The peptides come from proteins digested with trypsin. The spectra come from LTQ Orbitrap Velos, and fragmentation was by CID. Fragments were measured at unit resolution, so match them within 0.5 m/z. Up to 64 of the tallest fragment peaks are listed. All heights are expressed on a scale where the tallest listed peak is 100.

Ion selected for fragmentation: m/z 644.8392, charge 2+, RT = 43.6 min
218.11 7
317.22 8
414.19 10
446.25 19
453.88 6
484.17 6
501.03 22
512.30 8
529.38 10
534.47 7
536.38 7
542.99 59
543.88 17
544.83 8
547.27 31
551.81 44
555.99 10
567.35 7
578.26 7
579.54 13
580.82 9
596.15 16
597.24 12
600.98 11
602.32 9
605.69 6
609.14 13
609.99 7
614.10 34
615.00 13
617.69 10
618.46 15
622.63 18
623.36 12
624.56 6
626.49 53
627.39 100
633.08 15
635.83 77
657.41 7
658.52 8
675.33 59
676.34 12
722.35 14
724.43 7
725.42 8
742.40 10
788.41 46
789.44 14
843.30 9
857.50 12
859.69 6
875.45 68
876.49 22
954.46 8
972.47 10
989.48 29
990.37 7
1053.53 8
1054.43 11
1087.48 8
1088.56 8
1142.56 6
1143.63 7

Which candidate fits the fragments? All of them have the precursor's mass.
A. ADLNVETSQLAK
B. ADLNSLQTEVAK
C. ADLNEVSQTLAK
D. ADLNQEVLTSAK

ADLNSLQTEVAK, labeled B.

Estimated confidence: 0.99
Peak assignments:
218.11 y2
317.22 y3
414.19 b4
446.25 y4
484.17 b5-NH3
547.27 y5
551.81 y10++
635.83 precursor-H2O++
657.41 y6-H2O
675.33 y6
676.34 y6 M+1
724.43 b7-H2O
742.40 b7
788.41 y7
789.44 y7 M+1
843.30 b8
875.45 y8
876.49 y8 M+1
954.46 b9-H2O
972.47 b9
989.48 y9
990.37 y9 M+1
1053.53 b10-H2O
1054.43 b10-NH3
1142.56 b11